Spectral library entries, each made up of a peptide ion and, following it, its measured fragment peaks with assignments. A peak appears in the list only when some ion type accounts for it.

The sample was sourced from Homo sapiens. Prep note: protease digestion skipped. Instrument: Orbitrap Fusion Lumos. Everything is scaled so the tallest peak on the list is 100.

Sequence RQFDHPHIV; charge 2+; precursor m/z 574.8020
110.072 1 Imm-H
207.125 2 internal HP-CO
235.120 7 internal HP
348.204 2 internal PHI
368.231 3 y3
450.717 1 b7-H2O²⁺
465.283 8 y4
547.264 14 b4
602.344 2 y5
656.329 1 a5
667.298 1 b5-NH3
684.324 31 b5
781.377 4 b6
890.443 41 a7
901.409 1 b7-NH3
918.436 51 b7
1003.526 18 a8
1031.520 23 b8
1148.602 100 precursor
P(correct): 99%

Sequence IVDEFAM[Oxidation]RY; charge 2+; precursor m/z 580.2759
102.055 3 Imm-E
120.081 5 Imm-F
136.076 36 Imm-Y
182.082 6 y1
185.165 38 a2
213.161 13 b2
217.083 2 internal DE-CO
245.078 4 internal DE
328.188 5 b3
338.183 2 y2
457.231 2 b4
485.219 3 y3
492.258 3 y4-CH4SO
556.257 11 y4
639.328 5 y5-CH4SO
703.326 16 y5
768.370 5 y6-CH4SO
832.369 14 y6
883.398 46 y7-CH4SO
929.385 4 y7-H2O
947.395 100 y7
982.466 8 y8-CH4SO
1028.455 2 y8-H2O
1046.464 24 y8
P(correct): 99%

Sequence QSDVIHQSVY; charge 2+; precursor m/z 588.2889
110.072 13 Imm-H
136.076 65 Imm-Y
182.082 81 y1
216.099 10 b2
281.150 11 y2
412.184 12 b4-H2O
413.168 21 b4-NH3
525.269 18 b5-H2O
633.301 26 y5
662.328 20 b6-H2O
663.312 16 b6-NH3
680.338 22 b6
746.386 9 y6
790.387 46 b7-H2O
791.371 34 b7-NH3
877.420 93 b8-H2O
878.403 100 b8-NH3
895.430 41 b8
960.473 32 y8
966.502 9 a9
976.487 38 b9-H2O
977.474 28 b9-NH3
994.496 11 b9
1047.513 22 y9
1175.578 24 precursor
P(correct): 99%